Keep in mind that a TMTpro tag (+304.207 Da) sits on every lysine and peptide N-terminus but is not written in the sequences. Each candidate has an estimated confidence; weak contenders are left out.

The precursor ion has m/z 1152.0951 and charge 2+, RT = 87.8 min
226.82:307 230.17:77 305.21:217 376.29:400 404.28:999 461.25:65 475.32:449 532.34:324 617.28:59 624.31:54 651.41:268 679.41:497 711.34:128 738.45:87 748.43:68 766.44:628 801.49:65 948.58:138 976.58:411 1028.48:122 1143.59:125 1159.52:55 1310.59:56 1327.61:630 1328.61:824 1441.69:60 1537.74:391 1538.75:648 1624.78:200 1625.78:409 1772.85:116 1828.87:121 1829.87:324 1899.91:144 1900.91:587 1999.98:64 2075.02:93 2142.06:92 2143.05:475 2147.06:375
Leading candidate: VAGFSPIPAMSMVSYASGAR
Match confidence: very strong, 99%
Alternative assignments: n/a
Modified residues: only the fixed ones; Elemental formula: C96[13C]7H164N24[15N]2O29S2; Cleavages seen: 11 of 19; Order taken from the database: P6-I7, P8-A9, S11-V13, A16-R20
Assigned peaks:
305.21	whole tag
376.29	a1
404.28	b1
461.25	y5
475.32	b2
532.34	b3
617.28	internal PAMSMV
624.31	y6
651.41	a4
679.41	b4
711.34	y7
738.45	a5
748.43	b5-H2O
766.44	b5
948.58	a7
976.58	b7
1028.48	y10
1143.59	p-NH3++
1159.52	y11
1310.59	y13-NH3
1327.61	y13
1328.61	y13 M+1
1537.74	y15
1538.75	y15 M+1
1624.78	y16
1828.87	y18
1899.91	y19

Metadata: Enzymatic digestion was performed using trypsin. What were the spectra measured on? Orbitrap Fusion Lumos.